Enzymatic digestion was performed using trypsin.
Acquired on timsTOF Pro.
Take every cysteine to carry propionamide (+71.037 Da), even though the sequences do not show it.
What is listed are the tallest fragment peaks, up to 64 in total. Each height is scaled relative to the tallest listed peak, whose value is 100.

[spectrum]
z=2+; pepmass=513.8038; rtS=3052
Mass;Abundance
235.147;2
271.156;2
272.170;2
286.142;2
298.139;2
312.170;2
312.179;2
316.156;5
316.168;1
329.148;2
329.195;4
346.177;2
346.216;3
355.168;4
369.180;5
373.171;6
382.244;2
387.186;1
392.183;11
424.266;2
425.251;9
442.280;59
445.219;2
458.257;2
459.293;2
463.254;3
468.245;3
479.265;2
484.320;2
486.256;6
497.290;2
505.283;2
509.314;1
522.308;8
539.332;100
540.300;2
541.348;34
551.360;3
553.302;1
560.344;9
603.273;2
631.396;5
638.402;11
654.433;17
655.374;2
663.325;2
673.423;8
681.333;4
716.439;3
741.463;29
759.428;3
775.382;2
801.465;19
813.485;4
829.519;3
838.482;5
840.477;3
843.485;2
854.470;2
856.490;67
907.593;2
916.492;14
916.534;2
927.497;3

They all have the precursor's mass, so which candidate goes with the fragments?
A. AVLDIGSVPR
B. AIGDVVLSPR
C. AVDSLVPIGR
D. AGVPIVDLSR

The answer is C. Matched b and y ion counts: 2 for A, 1 for B, 8 for C and 0 for D.

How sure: 0.99
Matched peaks:
m/z 442.28: y4
m/z 541.35: y5
m/z 654.43: y6
m/z 741.46: y7
m/z 856.49: y8
m/z 286.14: b3
m/z 373.17: b4
m/z 486.26: b5
m/z 424.27: y4-H2O
m/z 425.25: y4-NH3
m/z 838.48: y8-H2O
m/z 468.25: b5-H2O
m/z 505.28: p-NH3^2+